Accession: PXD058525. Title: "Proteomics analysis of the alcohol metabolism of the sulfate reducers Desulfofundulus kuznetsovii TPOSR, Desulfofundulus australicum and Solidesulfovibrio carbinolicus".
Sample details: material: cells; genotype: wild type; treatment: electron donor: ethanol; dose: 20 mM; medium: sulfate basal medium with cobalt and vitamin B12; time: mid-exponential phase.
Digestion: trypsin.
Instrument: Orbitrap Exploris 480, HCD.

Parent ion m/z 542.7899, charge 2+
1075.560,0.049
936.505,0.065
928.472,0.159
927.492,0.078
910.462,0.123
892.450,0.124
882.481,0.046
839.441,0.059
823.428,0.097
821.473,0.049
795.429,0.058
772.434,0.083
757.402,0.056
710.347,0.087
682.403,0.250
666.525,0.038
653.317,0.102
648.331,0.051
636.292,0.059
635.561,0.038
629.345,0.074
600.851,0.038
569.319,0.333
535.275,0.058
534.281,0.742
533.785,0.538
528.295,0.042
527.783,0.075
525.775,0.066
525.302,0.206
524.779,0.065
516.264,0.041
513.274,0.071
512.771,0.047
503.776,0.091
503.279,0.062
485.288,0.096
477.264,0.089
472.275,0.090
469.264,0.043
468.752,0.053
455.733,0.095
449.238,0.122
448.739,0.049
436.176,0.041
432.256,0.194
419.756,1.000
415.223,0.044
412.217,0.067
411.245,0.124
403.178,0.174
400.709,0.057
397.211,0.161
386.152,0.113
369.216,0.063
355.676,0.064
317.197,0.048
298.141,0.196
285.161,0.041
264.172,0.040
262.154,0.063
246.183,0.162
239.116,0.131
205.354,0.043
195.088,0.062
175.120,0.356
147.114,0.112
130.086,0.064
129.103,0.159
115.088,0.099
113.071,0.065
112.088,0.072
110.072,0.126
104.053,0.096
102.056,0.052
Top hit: MDRIHGISR (very strong)
Theoretical neutral mass: 1083.5607 Da; Error: +4.1 ppm; Explained intensity: 61%; Cleavages seen: 8 of 8; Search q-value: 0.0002; Protein match: Transketolase (tkt, A0A4P6HQN8); Location: 624-632; Precursor neutral mass: 1083.565 Da; Stretches of unproven order: none
Explained peaks: 175.12 [y1]; 262.15 [y2]; 432.26 [y4]; 569.32 [y5]; 285.16 [y5 2+]; 682.40 [y6]; 419.76 [y7 2+]; 477.26 [y8 2+]; 403.18 [b3]; 516.26 [b4]; 653.32 [b5]; 710.35 [b6]; 355.68 [b6 2+]; 823.43 [b7]; 412.22 [b7 2+]; 910.46 [b8]; 455.73 [b8 2+]; 821.47 [y7-NH3]; 411.25 [y7-NH3 2+]; 936.51 [y8-NH3]; 468.75 [y8-NH3 2+]; 386.15 [b3-NH3]; 636.29 [b5-NH3]; 892.45 [b8-H2O]; 795.43 [a7]; 533.79 [precursor-H2O 2+]; 534.28 [precursor-NH3 2+]; 195.09 [internal HG]; 104.05 [immonium M]; 110.07 [immonium H]; 112.09 [immonium R-NH3]